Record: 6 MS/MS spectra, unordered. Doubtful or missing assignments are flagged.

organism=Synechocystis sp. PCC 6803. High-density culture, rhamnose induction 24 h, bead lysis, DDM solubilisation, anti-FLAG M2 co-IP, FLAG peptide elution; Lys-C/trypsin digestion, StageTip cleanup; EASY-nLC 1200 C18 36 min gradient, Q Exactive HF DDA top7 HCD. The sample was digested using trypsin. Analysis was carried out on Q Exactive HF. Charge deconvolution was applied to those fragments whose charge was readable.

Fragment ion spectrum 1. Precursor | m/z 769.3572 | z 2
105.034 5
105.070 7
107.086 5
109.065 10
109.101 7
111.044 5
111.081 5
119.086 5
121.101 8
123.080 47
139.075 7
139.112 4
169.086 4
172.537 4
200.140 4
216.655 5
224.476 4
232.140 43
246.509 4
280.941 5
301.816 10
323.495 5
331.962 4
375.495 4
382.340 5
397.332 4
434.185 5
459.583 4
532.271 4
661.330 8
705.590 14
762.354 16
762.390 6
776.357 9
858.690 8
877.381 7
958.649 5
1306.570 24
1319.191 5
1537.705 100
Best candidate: RFEIDDAIC(+57.02)ADGR [90%]
Calculated monoisotopic mass: 1536.6991 Da; Mass error: +0.5 ppm; Matched intensity: 47%; Species: Synechocystis sp.; Neutral mass: 1536.700 Da
Ions assigned: 232.140 = y2+ | 661.330 = b5+ | 762.354 = y7+ | 776.357 = b6+ | 877.381 = y8+ | 1306.570 = b11+ | 1537.705 = p+

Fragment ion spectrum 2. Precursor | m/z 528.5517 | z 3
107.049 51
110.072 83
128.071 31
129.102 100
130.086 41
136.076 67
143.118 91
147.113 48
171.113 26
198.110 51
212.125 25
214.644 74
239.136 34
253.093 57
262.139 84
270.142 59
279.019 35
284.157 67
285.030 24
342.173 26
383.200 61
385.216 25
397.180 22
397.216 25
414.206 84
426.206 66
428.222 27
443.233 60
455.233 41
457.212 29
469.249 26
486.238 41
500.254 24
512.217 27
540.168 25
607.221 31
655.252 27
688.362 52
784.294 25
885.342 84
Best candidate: EAGC(+57.02)SMC(+57.02)LAMNPDK [60%]; else something unlisted [40%]
Neutral mass: 1582.633 Da
Ions assigned: 129.102 = y1-H2O+ | 130.086 = y1-NH3+ | 147.113 = y1+ | 262.139 = y2+ | 455.233 = y4-H2O+ | 655.252 = y11-NH3++

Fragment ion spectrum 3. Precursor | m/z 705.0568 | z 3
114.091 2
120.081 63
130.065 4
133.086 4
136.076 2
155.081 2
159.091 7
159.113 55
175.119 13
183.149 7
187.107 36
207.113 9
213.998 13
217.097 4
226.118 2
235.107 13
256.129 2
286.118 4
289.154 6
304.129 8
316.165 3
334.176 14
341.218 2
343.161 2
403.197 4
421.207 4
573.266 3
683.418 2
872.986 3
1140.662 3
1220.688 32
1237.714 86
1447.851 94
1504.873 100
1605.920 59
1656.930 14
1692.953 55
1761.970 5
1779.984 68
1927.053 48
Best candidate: SVFSSTGPIPPGFRPINIAR [99%]
Calculated monoisotopic mass: 2112.1480 Da; Mass error: +0.3 ppm; Matched intensity: 91%; Species: Synechocystis sp.; Neutral mass: 2112.149 Da
Ions assigned: 120.081 = F immonium | 155.081 = internal GP | 159.113 = a2+ | 175.119 = y1+ | 187.107 = b2+ | 207.113 = internal FS-CO | 217.097 = internal FS-H2O | 235.107 = internal FS | 256.129 = internal TGP | 316.165 = b3-H2O+ | 334.176 = b3+ | 341.218 = internal INI | 343.161 = internal STGP | 403.197 = b4-H2O+ | 421.207 = b4+ | 683.418 = y6+ | 1140.662 = y10+ | 1220.688 = y11-NH3+ | 1237.714 = y11+ | 1447.851 = y13+ | 1504.873 = y14+ | 1605.920 = y15+ | 1692.953 = y16+ | 1761.970 = y17-H2O+ | 1779.984 = y17+ | 1927.053 = y18+

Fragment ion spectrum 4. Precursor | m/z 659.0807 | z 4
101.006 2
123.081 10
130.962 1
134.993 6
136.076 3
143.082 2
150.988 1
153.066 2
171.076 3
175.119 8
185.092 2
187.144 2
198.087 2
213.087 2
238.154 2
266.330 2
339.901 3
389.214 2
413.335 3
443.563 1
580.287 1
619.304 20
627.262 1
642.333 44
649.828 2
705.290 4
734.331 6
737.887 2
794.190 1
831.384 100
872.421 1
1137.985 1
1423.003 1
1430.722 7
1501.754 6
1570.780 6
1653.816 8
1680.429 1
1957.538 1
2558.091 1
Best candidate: DRGTGKEQSISITGASTLPDTEVDR [90%]
Calculated monoisotopic mass: 2632.2940 Da; Mass error: -0.1 ppm; Matched intensity: 59%; Species: Synechocystis sp.; Neutral mass: 2632.294 Da
Ions assigned: 175.119 = y1+ | 185.092 = internal PD-CO | 213.087 = internal PD | 389.214 = y3+ | 580.287 = b11++ | 619.304 = y5+ | 734.331 = y6+ | 831.384 = y7+ | 872.421 = b8+ | 1430.722 = b14+ | 1501.754 = b15+ | 1570.780 = b16-H2O+

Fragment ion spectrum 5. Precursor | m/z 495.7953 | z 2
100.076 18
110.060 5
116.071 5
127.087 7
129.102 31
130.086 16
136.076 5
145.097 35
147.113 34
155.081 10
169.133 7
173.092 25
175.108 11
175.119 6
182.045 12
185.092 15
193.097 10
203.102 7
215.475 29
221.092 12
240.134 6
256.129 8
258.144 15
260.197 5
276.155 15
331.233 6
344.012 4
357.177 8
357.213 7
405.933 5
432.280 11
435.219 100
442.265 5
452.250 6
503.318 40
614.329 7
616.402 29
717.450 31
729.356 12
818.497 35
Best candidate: ATTTIATALK [99%]
Calculated monoisotopic mass: 989.5757 Da; Mass error: +0.3 ppm; Matched intensity: 56%; Species: Synechocystis sp.; Neutral mass: 989.576 Da
Ions assigned: 129.102 = y1-H2O+ | 130.086 = y1-NH3+ | 145.097 = a2+ | 147.113 = y1+ | 155.081 = b2-H2O+ | 173.092 = b2+ | 175.108 = internal TT-CO | 185.092 = internal TT-H2O | 203.102 = internal TT | 256.129 = b3-H2O+ | 260.197 = y2+ | 331.233 = y3+ | 357.177 = b4-H2O+ | 357.213 = internal IATA | 432.280 = y4+ | 503.318 = y5+ | 616.402 = y6+ | 717.450 = y7+ | 818.497 = y8+

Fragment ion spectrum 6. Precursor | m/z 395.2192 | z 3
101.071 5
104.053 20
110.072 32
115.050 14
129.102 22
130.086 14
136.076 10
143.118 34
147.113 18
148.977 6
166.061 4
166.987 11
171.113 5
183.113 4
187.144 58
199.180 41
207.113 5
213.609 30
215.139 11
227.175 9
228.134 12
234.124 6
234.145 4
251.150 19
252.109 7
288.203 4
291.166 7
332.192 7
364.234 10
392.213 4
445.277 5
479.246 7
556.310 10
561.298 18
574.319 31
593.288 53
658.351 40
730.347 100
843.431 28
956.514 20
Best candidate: GGILLHNSTGSK [99%]
Calculated monoisotopic mass: 1182.6357 Da; Mass error: +0.1 ppm; Matched intensity: 62%; Species: Synechocystis sp.; Neutral mass: 1182.636 Da
Ions assigned: 110.072 = H immonium | 115.050 = b2+ | 129.102 = y1-H2O+ | 130.086 = y1-NH3+ | 143.118 = internal GI-CO | 147.113 = y1+ | 171.113 = internal GI | 199.180 = internal IL-CO | 227.175 = internal IL | 228.134 = b3+ | 234.145 = y2+ | 251.150 = internal LH | 252.109 = internal HN | 291.166 = y3+ | 364.234 = internal LLH | 392.213 = y4+ | 479.246 = y5+ | 593.288 = y6+ | 730.347 = y7+ | 843.431 = y8+ | 956.514 = y9+